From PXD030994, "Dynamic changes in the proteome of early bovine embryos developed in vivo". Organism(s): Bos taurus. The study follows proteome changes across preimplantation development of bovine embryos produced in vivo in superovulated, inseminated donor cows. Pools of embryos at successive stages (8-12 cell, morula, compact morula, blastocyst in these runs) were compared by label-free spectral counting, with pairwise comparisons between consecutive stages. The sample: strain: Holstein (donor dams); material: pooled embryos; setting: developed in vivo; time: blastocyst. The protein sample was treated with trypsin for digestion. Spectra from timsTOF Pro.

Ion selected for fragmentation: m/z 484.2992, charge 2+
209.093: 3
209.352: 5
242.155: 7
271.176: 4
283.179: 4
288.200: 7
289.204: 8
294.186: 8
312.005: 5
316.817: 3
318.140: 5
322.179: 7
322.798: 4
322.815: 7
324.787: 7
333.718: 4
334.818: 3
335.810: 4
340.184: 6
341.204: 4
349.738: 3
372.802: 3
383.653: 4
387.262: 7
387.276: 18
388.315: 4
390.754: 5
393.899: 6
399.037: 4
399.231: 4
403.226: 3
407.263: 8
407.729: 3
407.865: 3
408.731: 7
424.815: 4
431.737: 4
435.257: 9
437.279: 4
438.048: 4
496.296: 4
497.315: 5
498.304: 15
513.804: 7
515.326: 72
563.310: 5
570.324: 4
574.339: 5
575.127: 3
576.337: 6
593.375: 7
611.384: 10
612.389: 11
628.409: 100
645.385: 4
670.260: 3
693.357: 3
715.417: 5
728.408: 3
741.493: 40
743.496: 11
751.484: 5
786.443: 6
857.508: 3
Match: EPILQVLR
Confidence: 99%
Modifications: none
Formula: C44H78N12O12
Calculated monoisotopic mass: 966.5862 Da
Mass error: -2.4 ppm
Intensity explained: 50%
Bond coverage: 4 of 7
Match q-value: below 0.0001
Protein match: Methyltransferase-like 26 (METTL26, Q32KX8)
Location: 12-19
Species: Bos taurus
Observed mass: 966.584 Da
Explained peaks:
209.093 b2-H2O
271.176 y2-NH3
288.200 y2
340.184 b3
435.257 b4-H2O
497.315 y4-H2O
498.304 y4-NH3
515.326 y4
563.310 b5-H2O
611.384 y5-NH3
628.409 y5
741.493 y6